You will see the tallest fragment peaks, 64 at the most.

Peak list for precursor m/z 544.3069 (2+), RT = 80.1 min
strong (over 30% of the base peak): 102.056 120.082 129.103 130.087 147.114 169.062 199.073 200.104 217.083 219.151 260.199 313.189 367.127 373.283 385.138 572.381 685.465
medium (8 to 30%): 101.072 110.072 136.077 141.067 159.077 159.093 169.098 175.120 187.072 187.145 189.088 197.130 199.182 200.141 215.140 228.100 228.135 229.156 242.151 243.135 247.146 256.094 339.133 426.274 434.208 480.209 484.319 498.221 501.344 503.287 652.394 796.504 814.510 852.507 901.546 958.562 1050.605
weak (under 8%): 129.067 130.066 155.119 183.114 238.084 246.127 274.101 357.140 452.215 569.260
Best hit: EGSELAQLIK
Certainty: 99%
Formula: C47H82N12O17
Monoisotopic mass: 1086.5921 Da
Share of listed intensity explained: 65%
Cleavages seen: 9 of 9
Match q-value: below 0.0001
Source protein: Glucose-signaling factor 2 (CAALFM_C100210CA, A0A1D8PC56)
Protein positions: 337-346
Species: Candida albicans
Labelled peaks:
147.114	y1
572.381	y5
102.056	a1
313.189	int. LAQ
129.103	y1-H2O
130.087	y1-NH3
685.465	y6
217.083	int. SE
260.199	y2
199.073	int. SE-H2O
200.104	int. AQ
169.062	b2-H2O
385.138	b4-H2O
373.283	y3
215.140	int. EL-CO
256.094	b3-H2O
501.344	y4
426.274	int. LAQL
101.072	imm(Q)
498.221	b5-H2O
187.072	b2
189.088	int. SE-CO
814.510	y7
243.135	int. EL
484.319	y4-NH3
159.077	a2
242.151	int. QL
796.504	y7-H2O
901.546	y8
958.562	y9
569.260	b6-H2O

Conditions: This sample is of Candida albicans origin. Experimental condition: material: isolated mitochondria; extract: FASP trypsin digest. Digestion protease: trypsin. Peptides were fragmented with HCD and the spectra were recorded on LTQ Orbitrap Elite.